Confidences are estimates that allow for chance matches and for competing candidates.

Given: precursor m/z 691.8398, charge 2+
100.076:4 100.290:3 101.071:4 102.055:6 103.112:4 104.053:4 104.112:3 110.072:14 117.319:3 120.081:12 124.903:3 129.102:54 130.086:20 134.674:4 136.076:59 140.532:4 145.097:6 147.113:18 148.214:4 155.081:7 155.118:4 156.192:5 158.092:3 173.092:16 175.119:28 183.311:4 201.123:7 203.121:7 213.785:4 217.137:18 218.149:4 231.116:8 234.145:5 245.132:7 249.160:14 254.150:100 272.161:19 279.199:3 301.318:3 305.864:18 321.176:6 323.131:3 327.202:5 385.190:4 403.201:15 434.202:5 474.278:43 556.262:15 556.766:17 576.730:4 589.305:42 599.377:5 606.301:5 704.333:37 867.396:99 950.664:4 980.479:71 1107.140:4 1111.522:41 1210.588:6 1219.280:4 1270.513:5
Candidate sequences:
1. ATVMLYDDGNKR (confidence 99%)
Mods: none | Formula: C58H95N17O20S | Precursor error: -0.7 ppm | Explained intensity: 72% | Backbone bonds with an ion: 8 of 11 | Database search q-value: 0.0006 | Protein match: Vasodilator-stimulated phosphoprotein (VASP, P50552) | Position in protein: 11-22 | Taxon: Homo sapiens
Ion assignments: imm M at 104.05; imm Y at 136.08; a2+ at 145.10; b2-H2O+ at 155.08; y1-NH3+ at 158.09; b2+ at 173.09; y1+ at 175.12; internal TV at 201.12; internal VM-CO at 203.12; internal ML-CO at 217.14; internal VM at 231.12; internal ML at 245.13; b3-H2O+ at 254.15; b3+ at 272.16; b4-H2O+ at 385.19; b4+ at 403.20; y7++ at 434.20; y4+ at 474.28; y9++ at 556.26; y9++ M+1 at 556.77; y5+ at 589.31; y6+ at 704.33; y7+ at 867.40; y8+ at 980.48; y9+ at 1111.52; y10+ at 1210.59

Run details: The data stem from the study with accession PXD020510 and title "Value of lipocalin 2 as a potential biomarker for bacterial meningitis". This sample is of Homo sapiens origin. Experimental condition: material: cerebrospinal fluid. Protein cleavage by trypsin. These spectra were measured on Q Exactive HF.